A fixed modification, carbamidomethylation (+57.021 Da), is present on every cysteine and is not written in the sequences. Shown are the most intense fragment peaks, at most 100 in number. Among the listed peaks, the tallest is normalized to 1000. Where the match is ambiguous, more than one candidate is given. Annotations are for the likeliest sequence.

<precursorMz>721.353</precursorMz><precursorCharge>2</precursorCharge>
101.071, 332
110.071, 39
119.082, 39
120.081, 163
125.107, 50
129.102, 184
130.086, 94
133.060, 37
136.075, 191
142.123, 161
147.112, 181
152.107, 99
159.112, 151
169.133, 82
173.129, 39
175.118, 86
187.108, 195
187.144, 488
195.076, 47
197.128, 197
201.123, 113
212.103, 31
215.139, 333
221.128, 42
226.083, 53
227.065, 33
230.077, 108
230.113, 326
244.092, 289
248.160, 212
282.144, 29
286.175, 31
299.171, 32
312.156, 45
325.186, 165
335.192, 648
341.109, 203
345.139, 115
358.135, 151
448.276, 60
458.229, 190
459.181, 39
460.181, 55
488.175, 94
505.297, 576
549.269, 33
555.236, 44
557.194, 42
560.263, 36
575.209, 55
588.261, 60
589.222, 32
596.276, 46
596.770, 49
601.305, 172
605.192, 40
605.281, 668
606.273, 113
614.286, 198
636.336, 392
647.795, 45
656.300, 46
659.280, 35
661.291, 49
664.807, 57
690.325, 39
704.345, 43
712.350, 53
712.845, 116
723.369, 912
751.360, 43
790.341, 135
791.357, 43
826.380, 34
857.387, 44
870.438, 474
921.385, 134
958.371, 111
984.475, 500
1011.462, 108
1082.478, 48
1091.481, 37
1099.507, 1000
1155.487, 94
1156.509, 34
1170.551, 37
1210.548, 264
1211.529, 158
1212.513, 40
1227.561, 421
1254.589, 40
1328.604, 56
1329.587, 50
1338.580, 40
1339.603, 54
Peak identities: 147.112 -> y1 +K; 248.160 -> y2 +T; 335.192 -> y3 +S; 448.276 -> y4 +L; 505.297 -> y5 +G; 636.336 -> y6 +M; 723.369 -> y7 +S; 870.438 -> y8 +F; 984.475 -> y9 +N; 1099.507 -> y10 +N[Deamidated]; 1227.561 -> y11 +Q; 614.286 -> y11++; 1328.604 -> y12 +T; 664.807 -> y12++; 215.139 -> b2 +LT; 129.102 -> y1-H2O; 130.086 -> y1-NH3; 1082.478 -> y10-NH3; 1210.548 -> y11-NH3; 605.281 -> y11-H2O++; 656.300 -> y12-NH3++; 197.128 -> b2-H2O; 325.186 -> b3-H2O; 555.236 -> b5-NH3; 187.144 -> a2; 712.350 -> precursor-H2O++; 712.845 -> precursor-NH3++; 173.129 -> int(LS-CO); 201.123 -> int(LS); 212.103 -> int(TQ-H2O); 230.077 -> int(N[Deamidated]N); 230.113 -> int(TQ); 244.092 -> int(QN[Deamidated]); 345.139 -> int(TQN[Deamidated]); 358.135 -> int(QN[Deamidated]N); 459.181 -> int(TQN[Deamidated]N); 101.071 -> Q immonium; 120.081 -> F immonium
Proposed peptide: LTQN[Deamidated]NFSMGLSTK [98%]
Modifications: deamidation on N4
Theoretical neutral mass: 1440.6919 Da
Matched intensity: 71%
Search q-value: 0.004
Protein match: Voltage-dependent anion-selective channel (NEZAVI_LOCUS14292, A0A9P0HQE5)
Residues: 162-174
Species: Nezara viridula
Precursor neutral mass: 1440.691 Da

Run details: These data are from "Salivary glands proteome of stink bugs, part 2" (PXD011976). Biological source: Nezara viridula. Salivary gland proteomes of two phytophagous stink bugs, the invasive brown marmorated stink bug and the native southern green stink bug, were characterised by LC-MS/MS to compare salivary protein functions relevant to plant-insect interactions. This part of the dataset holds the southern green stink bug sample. Sample conditions: material: salivary glands; sex and stage: mature female; extract: soluble protein extract, trypsin digest. Cleavage enzyme: trypsin. Data acquired on Q Exactive Plus.